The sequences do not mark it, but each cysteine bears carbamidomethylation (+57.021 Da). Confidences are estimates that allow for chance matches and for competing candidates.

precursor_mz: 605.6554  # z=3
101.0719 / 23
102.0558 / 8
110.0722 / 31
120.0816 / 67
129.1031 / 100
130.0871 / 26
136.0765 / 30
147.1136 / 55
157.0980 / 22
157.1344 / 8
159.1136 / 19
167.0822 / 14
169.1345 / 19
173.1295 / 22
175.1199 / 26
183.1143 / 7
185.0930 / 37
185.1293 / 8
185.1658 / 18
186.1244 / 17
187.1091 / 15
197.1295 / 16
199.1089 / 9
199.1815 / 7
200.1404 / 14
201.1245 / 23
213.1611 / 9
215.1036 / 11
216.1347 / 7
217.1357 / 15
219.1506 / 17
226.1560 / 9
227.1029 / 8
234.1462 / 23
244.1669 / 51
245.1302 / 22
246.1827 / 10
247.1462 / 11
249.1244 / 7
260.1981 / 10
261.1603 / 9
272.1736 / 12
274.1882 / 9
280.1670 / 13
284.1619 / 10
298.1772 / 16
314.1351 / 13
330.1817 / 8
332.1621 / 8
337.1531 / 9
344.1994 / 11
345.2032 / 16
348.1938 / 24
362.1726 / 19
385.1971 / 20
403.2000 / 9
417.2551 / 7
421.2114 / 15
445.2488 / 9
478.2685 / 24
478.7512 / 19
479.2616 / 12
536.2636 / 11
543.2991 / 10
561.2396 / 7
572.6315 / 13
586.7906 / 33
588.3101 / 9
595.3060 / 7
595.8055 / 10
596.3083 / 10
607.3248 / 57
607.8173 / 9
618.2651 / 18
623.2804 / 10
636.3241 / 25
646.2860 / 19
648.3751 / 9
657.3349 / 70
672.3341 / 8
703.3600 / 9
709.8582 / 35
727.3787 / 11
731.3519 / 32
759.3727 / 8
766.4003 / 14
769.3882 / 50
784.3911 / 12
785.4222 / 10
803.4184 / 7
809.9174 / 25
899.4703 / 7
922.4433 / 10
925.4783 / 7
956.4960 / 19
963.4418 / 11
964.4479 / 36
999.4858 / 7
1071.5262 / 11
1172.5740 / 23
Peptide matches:
1) VPSIFVTN[Deamidated]GGGKPEQQR: 0.99
Theoretical neutral mass: 1813.9323 Da | Precursor error: +6.7 ppm | Protein: Phosphatidyl synthase (SRG1, A0A1D8PNE5) | Protein positions: 148-164 | Protein's organism: Candida albicans
Peaks accounted for: y5 at 657.3349 | immonium F at 120.0816 | y13^2 at 709.8582 | y11^2 at 586.7906 | y1 at 175.1199 | y15^2 at 809.9174 | y12^2 at 636.3241 | int(SIF) at 348.1938 | immonium Q at 101.0719 | y11 at 1172.5740 | y9^2 at 478.7512 | a2 at 169.1345 | y9 at 956.4960 | int(PSI) at 298.1772 | b2 at 197.1295 | y14^2 at 766.4003 | int(PSI-H2O) at 280.1670 | y16^3 at 572.6315 | y10 at 1071.5262 | y10^2 at 536.2636 | b3 at 284.1619 | int(PSIF) at 445.2488 | int(SIF-H2O) at 330.1817 | immonium E at 102.0558 | y8 at 899.4703

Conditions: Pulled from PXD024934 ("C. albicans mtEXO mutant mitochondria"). Biological source: Candida albicans. Experimental condition: material: isolated mitochondria; extract: FASP trypsin digest. Peptides were generated by digestion with trypsin. Acquisition details: instrument LTQ Orbitrap Elite, fragmentation HCD.